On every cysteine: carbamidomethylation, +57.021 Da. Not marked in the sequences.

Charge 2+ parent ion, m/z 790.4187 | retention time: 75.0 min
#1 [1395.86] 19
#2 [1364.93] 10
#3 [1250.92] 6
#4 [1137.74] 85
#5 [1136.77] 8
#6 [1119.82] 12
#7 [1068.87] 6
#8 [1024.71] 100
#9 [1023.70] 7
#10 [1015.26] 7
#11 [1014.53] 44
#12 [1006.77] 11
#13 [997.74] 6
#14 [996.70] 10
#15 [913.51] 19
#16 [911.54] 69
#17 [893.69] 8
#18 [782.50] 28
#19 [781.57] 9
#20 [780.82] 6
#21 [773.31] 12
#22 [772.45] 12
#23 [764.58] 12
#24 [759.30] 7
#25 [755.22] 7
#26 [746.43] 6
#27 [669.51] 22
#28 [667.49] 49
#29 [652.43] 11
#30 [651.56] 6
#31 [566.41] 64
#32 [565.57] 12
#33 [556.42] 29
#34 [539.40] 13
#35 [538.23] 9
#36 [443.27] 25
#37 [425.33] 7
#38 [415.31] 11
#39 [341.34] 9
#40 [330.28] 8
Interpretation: SQNIILEDTPQGVR[Label:13C(6)15N(4)] (0.99)
Elemental formula: C60[13C]6H112N16[15N]4O24 | Theoretical neutral mass: 1578.8241 Da | Mass error: -0.8 ppm | Cleavages seen: 10 of 13 | Protein match: Cysteine--tRNA ligase (cysS, A6QEI2) | Location: 449-462 | Protein's organism: Staphylococcus aureus | Precursor neutral mass: 1578.823 Da
Peak identities:
m/z 330.28: b3
m/z 341.34: y3
m/z 415.31: a4
m/z 425.33: b4-H2O
m/z 443.27: b4
m/z 539.40: b5-NH3
m/z 556.42: b5
m/z 566.41: y5
m/z 651.56: b6-H2O
m/z 652.43: b6-NH3
m/z 667.49: y6
m/z 669.51: b6
m/z 764.58: y7-H2O
m/z 782.50: y7
m/z 911.54: y8
m/z 913.51: b8
m/z 996.70: b9-H2O
m/z 997.74: b9-H2O M+1
m/z 1014.53: b9
m/z 1024.71: y9
m/z 1137.74: y10
m/z 1250.92: y11
m/z 1364.93: y12
m/z 1395.86: b13

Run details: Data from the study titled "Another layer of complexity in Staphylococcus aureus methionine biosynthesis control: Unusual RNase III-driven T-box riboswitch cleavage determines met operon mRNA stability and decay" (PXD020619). The sample under study is from Staphylococcus aureus subsp. aureus str. Newman. Cleavage enzyme: trypsin. Note that fragmentation was by CID. Low-resolution MS/MS; allow 0.5 m/z on fragment masses.